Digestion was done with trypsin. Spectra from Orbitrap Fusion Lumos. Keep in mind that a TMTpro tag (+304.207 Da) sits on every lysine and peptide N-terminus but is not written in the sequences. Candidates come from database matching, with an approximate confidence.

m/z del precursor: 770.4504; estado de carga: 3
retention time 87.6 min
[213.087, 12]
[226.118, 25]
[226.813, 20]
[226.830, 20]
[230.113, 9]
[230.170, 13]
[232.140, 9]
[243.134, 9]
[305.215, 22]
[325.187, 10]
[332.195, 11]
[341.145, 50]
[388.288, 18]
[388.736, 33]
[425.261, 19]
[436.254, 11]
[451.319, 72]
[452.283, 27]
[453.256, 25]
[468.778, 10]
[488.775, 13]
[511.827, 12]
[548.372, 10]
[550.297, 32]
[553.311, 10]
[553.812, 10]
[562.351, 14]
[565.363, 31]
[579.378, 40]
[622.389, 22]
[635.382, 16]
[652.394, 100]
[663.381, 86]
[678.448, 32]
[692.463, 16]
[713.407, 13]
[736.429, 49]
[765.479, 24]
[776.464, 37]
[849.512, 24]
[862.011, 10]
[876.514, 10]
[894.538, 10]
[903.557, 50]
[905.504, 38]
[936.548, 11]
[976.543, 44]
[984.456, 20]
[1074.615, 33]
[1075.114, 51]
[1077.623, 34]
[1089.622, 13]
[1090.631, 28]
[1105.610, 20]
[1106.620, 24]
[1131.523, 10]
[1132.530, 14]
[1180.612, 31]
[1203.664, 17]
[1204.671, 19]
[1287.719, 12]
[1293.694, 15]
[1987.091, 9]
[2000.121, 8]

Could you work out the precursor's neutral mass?
Subtract 1.00728 from the m/z and multiply the result by 3: 2308.329 Da.

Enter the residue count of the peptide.
Residue count: 15.

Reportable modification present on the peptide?
Modifications to report: none.

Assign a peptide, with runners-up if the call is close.
FGLNLSDELIPQVQK (confidence 99%)

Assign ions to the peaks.
y1 +K at 451.319, y2 +Q at 579.378, y3 +V at 678.448, y5 +PQ at 903.557, y7²⁺ +LI at 565.363, b1 +F at 452.283, b3 +GL at 622.389, b4 +N at 736.429, b5 +L at 849.512, b6 +S at 936.548, b8 +DE at 1180.612, b9 +L at 1293.694, y2-NH3 at 562.351, PQV internal at 325.187, tag ion at 305.215
Probable co-eluting peptide: MNLLEALNPDQISNK, 3+, precursor 770.10. Ions: b2 at 550.297, y3 at 652.394, b3 at 663.381, y4 at 765.479, b4 at 776.464, b5 at 905.504, b6 at 976.543, b7 at 1089.622, y7 at 1105.610, b8 at 1203.664